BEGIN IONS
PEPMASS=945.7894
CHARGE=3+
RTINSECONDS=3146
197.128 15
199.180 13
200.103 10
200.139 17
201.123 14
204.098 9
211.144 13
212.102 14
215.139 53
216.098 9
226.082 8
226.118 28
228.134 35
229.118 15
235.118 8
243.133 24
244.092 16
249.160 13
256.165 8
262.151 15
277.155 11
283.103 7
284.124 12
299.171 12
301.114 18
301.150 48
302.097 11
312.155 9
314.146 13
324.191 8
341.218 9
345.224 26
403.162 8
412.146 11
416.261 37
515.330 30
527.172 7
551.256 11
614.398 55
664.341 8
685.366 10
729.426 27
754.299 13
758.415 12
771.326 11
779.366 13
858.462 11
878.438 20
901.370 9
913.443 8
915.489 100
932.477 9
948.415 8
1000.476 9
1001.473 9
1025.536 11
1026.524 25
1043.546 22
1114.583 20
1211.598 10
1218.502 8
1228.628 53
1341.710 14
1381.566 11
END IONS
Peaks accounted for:
345.224  y3
416.261  y4
515.330  y5
614.398  y6
729.426  y7
858.462  y8
915.489  y9
1043.546  y10
1114.583  y11
1228.628  y12
1341.710  y13
244.092  b3
771.326  b8
1218.502  b12
1381.566  b13
1025.536  y10-H2O
1026.524  y10-NH3
1211.598  y12-NH3
226.082  b3-H2O
527.172  b6-NH3
754.299  b8-NH3
901.370  b9-NH3
216.098  a3
200.103  internal AQ
200.139  internal NL-CO
228.134  internal NL
249.160  internal YL-CO
277.155  internal YL
283.103  internal NGE-H2O
299.171  internal INA
301.114  internal NGE
302.097  internal GED
314.146  internal NAQ
341.218  internal LIN
Proposed peptide: DAGNGENLFNGEYLINAQGEDVVAGIR
Confidence: firm
Mods: none | Calculated monoisotopic mass: 2834.3471 Da | Precursor mass error: -0.3 ppm | Explained intensity: 61% | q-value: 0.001 | Residues whose order the peaks leave open: D1-G3, N4-L8, F9-E12, G25-R27

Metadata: The proteins underwent trypsin digestion. These are HCD spectra acquired on Q Exactive.